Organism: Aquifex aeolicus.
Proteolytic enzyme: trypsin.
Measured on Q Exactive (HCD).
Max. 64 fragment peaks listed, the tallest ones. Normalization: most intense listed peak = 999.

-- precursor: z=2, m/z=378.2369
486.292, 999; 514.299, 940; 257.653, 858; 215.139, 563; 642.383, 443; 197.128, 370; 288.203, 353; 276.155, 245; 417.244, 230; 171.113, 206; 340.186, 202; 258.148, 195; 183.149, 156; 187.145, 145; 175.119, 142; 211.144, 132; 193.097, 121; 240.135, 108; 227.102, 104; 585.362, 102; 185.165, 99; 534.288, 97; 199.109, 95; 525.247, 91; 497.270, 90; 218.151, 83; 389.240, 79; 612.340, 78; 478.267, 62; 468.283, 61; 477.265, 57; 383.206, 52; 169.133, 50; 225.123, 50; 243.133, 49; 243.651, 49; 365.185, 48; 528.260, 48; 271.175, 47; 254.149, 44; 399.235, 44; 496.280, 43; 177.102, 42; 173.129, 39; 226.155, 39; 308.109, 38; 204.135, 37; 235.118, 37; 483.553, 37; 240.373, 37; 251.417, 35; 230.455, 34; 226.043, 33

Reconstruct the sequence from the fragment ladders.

The 2+ precursor ion, m/z 378.2369, has neutral mass 754.459 Da.

Beginning at water plus a proton (19.018), read the y ions from the C-terminus:
y2 276.155: +257.137 = a gap that may be E + K, or R + T (this step gives no order)
y3 389.240: +113.085 = L/I
y4 486.292: +97.052 = P
y5 585.362: +99.070 = V
y6 642.383: +57.021 = G
Subtract the last y ion from the whole peptide (MH+): 113.08 = L/I

That gives LGVPL(257.137 Da); these steps do not settle the rest. Any L could be I.

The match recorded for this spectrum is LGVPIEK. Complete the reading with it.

EK weighs 257.138, for the gap of 257.137.
The whole peptide comes to 754.459 Da, against 754.459 measured.

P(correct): 98%
Fragment matches:
- y2, 276.155
- y3, 389.240
- y4, 486.292
- y4++, 243.651
- y5, 585.362
- y6, 642.383
- b2, 171.113
- y2-H2O, 258.148
- y4-H2O, 468.283
- internal-GVP, 254.149
- internal-PIE, 340.186